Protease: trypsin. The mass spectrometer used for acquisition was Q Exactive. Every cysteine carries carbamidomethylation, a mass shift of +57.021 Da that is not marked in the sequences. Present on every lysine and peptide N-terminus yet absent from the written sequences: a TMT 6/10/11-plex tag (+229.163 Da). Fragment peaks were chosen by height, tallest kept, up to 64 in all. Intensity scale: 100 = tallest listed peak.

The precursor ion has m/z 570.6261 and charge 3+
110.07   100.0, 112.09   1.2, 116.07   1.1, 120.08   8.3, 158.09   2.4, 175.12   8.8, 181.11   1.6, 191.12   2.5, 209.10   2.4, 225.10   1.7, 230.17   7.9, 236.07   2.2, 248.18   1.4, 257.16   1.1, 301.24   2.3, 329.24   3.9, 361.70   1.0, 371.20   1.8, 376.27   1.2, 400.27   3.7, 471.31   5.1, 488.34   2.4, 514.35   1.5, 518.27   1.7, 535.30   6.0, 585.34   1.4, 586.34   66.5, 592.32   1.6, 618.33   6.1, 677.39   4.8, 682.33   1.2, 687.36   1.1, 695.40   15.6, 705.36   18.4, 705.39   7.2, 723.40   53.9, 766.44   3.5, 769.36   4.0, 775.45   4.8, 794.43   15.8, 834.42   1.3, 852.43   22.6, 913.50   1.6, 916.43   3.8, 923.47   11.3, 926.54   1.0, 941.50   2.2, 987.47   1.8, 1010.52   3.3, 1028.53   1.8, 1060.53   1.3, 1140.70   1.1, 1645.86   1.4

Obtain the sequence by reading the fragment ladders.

Neutral precursor mass: 1708.856 Da, from m/z 570.6261 at charge 3+.

y ladder as read from the C-terminus, with water plus a proton (19.018) as the base:
y1 175.12: +156.10 = R
y ion 535.30: +360.18 = residues left unassigned
y ion 682.33: +147.03 = M(+15.99)
y ion 769.36: +87.03 = S
y ion 916.43: +147.07 = F
y ion 987.47: +71.04 = A
The last y ion falls 722.39 short of MH+, which corresponds to residues left unassigned

b ions, from the N-terminus, starting at a proton (1.007):
b1 329.24: +328.23 = V with the terminal +229.16
b2 400.27: +71.03 = A
b3 471.31: +71.04 = A
b4 586.34: +115.03 = D
b5 723.40: +137.06 = H
b6 794.43: +71.03 = A
b7 941.50: +147.07 = F
b8 1028.53: +87.03 = S

These singly charged ions give only part of the sequence: VAADHAFSM(+15.99)[gap 360.18]R.

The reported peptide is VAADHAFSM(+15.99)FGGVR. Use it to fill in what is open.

Gap 360.18 -> FGGV (360.180)
Calculated mass 1708.856 Da; observed 1708.856 Da.

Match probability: 0.99
Peak annotations:
175.12,y1 +R
535.30,y5
682.33,y6 +M(+15.99)
769.36,y7 +S
916.43,y8 +F
987.47,y9 +A
329.24,b1 +V
400.27,b2 +A
471.31,b3 +A
586.34,b4 +D
723.40,b5 +H
794.43,b6 +A
941.50,b7 +F
1028.53,b8 +S
158.09,y1-NH3
257.16,y2-NH3
371.20,y4-NH3
518.27,y5-NH3
618.33,y6-CH4SO
705.36,y7-CH4SO
852.43,y8-CH4SO
923.47,y9-CH4SO
1060.53,y10-CH4SO
705.39,b5-H2O
1010.52,b8-H2O
301.24,a1
695.40,a5
766.44,a6
913.50,a7
181.11,internal HA-CO
209.10,internal HA
110.07,imm H
112.09,imm R-NH3
120.08,imm F
230.17,whole tag